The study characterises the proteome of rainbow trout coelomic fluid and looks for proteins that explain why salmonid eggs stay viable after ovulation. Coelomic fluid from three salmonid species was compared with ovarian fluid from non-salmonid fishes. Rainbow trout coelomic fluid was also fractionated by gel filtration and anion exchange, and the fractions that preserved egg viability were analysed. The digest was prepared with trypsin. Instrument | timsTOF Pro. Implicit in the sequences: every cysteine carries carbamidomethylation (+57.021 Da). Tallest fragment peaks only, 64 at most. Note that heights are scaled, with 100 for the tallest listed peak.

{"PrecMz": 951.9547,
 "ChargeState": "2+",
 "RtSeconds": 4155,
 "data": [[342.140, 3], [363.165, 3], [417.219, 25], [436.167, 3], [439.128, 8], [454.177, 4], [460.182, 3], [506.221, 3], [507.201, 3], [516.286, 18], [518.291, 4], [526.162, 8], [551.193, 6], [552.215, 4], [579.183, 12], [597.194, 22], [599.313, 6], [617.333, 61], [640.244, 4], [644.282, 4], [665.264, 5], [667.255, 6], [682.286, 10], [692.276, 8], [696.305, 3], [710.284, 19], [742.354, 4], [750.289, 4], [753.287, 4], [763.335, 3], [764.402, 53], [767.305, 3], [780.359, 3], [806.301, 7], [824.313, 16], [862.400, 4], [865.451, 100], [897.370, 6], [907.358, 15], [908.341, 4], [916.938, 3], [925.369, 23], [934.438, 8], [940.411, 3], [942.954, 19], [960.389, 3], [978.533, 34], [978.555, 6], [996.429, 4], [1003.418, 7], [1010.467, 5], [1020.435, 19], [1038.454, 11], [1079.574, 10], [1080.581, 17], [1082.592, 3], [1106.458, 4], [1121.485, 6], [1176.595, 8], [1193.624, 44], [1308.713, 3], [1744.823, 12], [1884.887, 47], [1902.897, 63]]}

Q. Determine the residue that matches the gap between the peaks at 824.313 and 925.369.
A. That is a gap of 101.056, so it matches threonine (T) (residue mass 101.048).

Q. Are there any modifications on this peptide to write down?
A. None.

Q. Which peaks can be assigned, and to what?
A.
y7	865.451
prec	1902.897
y5	617.333
y6	764.402
y10	1193.624
y8	978.533
y3	417.219
b8	925.369
b5	597.194
b9-H2O	1020.435
b6	710.284
prec-H2O 2+	942.954
y4	516.286
b7	824.313
b8-H2O	907.358
y14	1744.823
b5-H2O	579.183
b9	1038.454
a6	682.286
y9	1079.574
internal-CYD	439.128
internal-SCYD	526.162
y10-NH3	1176.595
b7-H2O	806.301
b10-H2O	1121.485
a8	897.370
b8-NH3	908.341
internal-YDLN	506.221

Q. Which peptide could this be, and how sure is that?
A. ASCYDLNTLTFTVNQR
Confidence: 0.99

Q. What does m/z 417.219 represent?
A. m/z 417.219 = y3; the last 3 residues (NQR), charge 1+.